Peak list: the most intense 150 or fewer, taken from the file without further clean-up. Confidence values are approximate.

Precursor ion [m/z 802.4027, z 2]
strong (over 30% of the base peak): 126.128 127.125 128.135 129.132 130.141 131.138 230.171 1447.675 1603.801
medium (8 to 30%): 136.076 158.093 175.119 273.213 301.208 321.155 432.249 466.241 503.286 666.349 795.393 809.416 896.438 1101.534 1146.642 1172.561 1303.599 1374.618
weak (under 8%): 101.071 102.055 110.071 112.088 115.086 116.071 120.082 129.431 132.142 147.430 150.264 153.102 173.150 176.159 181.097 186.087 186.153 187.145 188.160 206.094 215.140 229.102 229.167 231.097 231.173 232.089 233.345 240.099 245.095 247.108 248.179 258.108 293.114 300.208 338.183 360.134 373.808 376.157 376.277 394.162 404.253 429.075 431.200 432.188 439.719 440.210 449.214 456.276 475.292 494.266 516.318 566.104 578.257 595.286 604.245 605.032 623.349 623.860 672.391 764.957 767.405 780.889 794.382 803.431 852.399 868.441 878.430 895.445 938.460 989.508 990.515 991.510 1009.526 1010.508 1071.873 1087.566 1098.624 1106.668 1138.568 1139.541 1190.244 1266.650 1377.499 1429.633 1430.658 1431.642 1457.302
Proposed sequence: [TMT6plex]-AMAYETLEQYR (99%)
Modifications: a TMT 6/10/11-plex tag on the N-terminus
Error: -0.4 ppm
Intensity explained: 79%
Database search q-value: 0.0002
Measured neutral mass: 1602.791 Da
Fragment matches: reporter 126.128 | reporter 130.141 | reporter 128.135 | reporter 127.125 | reporter 131.138 | reporter 129.132 | cleaved tag 230.171 | precursor 1603.801 | y(1) 175.119 | b(5) 795.393 | immonium Y 136.076 | b(1) 301.208 | b(6) 896.438 | y(10) 1303.599 | b(3) 503.286 | a(1) 273.213 | b(4) 666.349 | y(3) 466.241 | y(6) 809.416 | b(2) 432.249 | y(9) 1172.561 | y(8) 1101.534 | y(1)-17 158.093 | y(2)-17 321.155 | b(6)-18 878.430 | b(8) 1138.568 | immonium E 102.055 | internal-TL 215.140 | immonium Q 101.071 | b(7) 1009.526 | y(2) 338.183 | a(2) 404.253 | y(7) 938.460 | a(3) 475.292 | y(4) 595.286 | immonium R-17 112.088 | b(7)-18 991.510 | y(3)-17 449.214 | reporter isotope 132.142 | cleaved tag isotope 231.173 | internal-YE 293.114 | internal-EQ 258.108 | internal-EQ-18 240.099 | a(6) 868.441 | internal-TL-28 187.145 | internal-YET 394.162 | internal-ET 231.097 | y(4)-17 578.257

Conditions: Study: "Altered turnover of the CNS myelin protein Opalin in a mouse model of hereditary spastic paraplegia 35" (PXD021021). Sample from Mus musculus. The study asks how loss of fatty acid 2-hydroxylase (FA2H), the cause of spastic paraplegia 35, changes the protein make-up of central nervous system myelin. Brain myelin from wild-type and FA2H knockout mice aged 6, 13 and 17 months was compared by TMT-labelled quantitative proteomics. Experimental condition: material: brain myelin; mixed conditions: wild type and FA2H knockout at 6, 13 and 17 months. enzyme=trypsin. Acquisition instrument: LTQ Orbitrap Velos. Fragment peaks have been charge-reduced to 1+ wherever their charge could be determined.